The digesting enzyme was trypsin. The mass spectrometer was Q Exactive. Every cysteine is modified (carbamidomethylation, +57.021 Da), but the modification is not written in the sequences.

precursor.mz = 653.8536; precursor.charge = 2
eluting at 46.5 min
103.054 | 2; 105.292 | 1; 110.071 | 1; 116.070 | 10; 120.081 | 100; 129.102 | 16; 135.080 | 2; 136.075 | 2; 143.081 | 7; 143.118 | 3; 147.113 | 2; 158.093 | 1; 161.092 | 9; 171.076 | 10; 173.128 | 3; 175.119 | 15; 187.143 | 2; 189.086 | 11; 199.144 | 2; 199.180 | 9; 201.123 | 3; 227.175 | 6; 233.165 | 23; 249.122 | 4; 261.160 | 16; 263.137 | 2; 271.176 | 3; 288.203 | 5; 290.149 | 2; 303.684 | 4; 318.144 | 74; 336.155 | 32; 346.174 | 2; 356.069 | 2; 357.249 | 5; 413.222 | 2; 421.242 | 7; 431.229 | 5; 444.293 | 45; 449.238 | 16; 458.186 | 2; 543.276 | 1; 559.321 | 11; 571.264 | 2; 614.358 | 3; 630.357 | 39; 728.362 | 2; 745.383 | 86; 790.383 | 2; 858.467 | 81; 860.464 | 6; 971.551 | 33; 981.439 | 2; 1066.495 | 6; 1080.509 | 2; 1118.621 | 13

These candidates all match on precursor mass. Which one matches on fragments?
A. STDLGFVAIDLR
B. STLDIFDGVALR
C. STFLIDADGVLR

Option C.

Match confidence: 0.99
Fragment assignments: 120.081 -> immonium F, 158.093 -> y1-NH3, 161.092 -> a2, 171.076 -> b2-H2O, 175.119 -> y1, 189.086 -> b2, 199.180 -> internal LI-CO, 227.175 -> internal LI, 233.165 -> internal FL-CO, 249.122 -> internal TF, 261.160 -> internal FL, 271.176 -> y2-NH3, 288.203 -> y2, 318.144 -> b3-H2O, 336.155 -> b3, 421.242 -> a4, 431.229 -> b4-H2O, 444.293 -> y4, 449.238 -> b4, 559.321 -> y5, 630.357 -> y6, 728.362 -> y7-NH3, 745.383 -> y7, 858.467 -> y8, 971.551 -> y9, 1118.621 -> y10